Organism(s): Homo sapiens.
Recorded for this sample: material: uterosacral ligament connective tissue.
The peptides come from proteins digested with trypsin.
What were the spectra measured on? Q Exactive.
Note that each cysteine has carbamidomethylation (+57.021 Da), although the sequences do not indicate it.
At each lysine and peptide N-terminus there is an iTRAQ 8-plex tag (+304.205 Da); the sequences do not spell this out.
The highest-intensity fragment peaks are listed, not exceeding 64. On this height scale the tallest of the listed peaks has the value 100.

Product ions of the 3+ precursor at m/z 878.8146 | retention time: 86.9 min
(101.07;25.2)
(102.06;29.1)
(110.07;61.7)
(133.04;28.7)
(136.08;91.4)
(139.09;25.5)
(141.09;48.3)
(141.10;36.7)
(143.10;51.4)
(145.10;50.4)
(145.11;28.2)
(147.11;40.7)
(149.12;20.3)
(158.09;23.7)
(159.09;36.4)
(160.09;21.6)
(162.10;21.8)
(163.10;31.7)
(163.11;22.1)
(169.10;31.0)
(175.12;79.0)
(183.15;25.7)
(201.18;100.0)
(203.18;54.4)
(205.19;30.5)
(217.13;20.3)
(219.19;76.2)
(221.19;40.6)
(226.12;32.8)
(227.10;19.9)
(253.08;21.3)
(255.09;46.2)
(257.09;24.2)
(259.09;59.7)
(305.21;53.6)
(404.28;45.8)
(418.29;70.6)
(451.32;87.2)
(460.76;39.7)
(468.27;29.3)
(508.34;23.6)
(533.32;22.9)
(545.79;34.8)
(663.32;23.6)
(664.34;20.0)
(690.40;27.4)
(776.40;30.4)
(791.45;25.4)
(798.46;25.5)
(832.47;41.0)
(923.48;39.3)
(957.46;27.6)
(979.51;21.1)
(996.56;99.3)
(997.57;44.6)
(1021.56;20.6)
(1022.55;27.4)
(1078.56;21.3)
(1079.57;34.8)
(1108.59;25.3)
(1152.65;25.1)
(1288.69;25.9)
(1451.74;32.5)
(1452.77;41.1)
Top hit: GQTVTFTCVAIGVPTPIINWR
Probability: 90%
Chemical formula: C113[13C]7H192N31[15N]O32S | Monoisotopic mass: 2633.4306 Da | Explained intensity: 18% | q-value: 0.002 | From protein: Basement membrane-specific heparan sulfate proteoglycan core protein (HSPG2, P98160) | Taxon: Homo sapiens | Order not shown by the fragments: G1-T3, F6-I11, G12-V13, P14-T15, P16-W20
Ions assigned: y1 = 175.12; y6 = 798.46; y8 = 996.56; y10 = 1152.65; y18++ = 1022.55; b4 = 690.40; b5 = 791.45; y1-NH3 = 158.09; b7-H2O = 1021.56; imm. Q = 101.07; imm. C(cam) = 133.04; imm. W = 159.09